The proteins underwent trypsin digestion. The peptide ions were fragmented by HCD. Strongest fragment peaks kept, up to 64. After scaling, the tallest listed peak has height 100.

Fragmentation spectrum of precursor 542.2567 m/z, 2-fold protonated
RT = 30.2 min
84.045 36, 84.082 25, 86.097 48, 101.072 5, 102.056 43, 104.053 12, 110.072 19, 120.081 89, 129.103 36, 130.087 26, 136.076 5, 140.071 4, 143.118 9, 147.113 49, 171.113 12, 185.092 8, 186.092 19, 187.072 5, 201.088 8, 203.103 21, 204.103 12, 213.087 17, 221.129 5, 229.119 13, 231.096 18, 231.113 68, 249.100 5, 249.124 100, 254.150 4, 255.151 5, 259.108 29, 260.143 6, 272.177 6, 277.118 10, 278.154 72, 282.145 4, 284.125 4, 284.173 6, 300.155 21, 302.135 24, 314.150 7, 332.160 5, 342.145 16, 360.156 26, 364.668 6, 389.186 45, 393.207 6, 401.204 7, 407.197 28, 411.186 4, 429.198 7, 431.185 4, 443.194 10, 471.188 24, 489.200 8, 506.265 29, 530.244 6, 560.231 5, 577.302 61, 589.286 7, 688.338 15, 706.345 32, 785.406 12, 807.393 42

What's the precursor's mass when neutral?
Applying (m/z − 1.00728) × 2 yields 1082.499 Da.

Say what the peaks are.
| m/z | ion |
|---|---|
| 147.113 | y1 +K |
| 278.154 | y2 +M |
| 407.197 | y3 +E |
| 506.265 | y4 +V |
| 577.302 | y5 +A |
| 706.345 | y6 +E |
| 807.393 | y7 +T |
| 277.118 | b2 +EF |
| 129.103 | y1-H2O |
| 130.087 | y1-NH3 |
| 260.143 | y2-H2O |
| 389.186 | y3-H2O |
| 688.338 | y6-H2O |
| 259.108 | b2-H2O |
| 360.156 | b3-H2O |
| 489.200 | b4-H2O |
| 560.231 | b5-H2O |
| 102.056 | a1 |
| 249.124 | a2 |
| 143.118 | internal AV-CO |
| 171.113 | internal AV |
| 201.088 | internal EA |
| 203.103 | internal TE-CO |
| 213.087 | internal TE-H2O |
| 229.119 | internal VE |
| 231.096 | internal TE |
| 282.145 | internal EAV-H2O |
| 284.125 | internal TEA-H2O |
| 300.155 | internal EAV |
| 302.135 | internal TEA |
| 401.204 | internal TEAV |
| 429.198 | internal EAVE |
| 84.045 | imm(E-H2O) |
| 84.082 | imm(K-NH3) |
| 104.053 | imm(M) |
| 120.081 | imm(F) |

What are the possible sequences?
EFTEAVEMK
Estimated confidence: 0.99

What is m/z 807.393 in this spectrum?
It is y7 at m/z 807.393: the last 7 residues (TEAVEMK), charge 1+.

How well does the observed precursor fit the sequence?
Calculated m/z: 542.2550; error: +3.2 ppm.

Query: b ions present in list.
b2.